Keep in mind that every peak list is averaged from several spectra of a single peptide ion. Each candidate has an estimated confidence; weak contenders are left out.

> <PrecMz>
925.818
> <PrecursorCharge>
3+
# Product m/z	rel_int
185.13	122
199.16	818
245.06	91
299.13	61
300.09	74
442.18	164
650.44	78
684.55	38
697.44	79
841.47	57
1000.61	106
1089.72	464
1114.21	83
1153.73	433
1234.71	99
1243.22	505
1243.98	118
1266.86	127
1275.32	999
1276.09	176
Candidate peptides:
1) IIGWQNIELISDRPLETM[Oxidation]LNEFK (0.60)
Peak annotations:
- a2, 199.16
- a4, 442.18
- y5, 650.44
- a6, 684.55
- y11^2, 697.44
- y18^2, 1089.72
- y19^2, 1153.73
- y21^2, 1275.32

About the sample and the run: The sample was obtained from Zea mays. The fragments were produced by HCD. Low-resolution MS/MS; allow 0.5 m/z on fragment masses.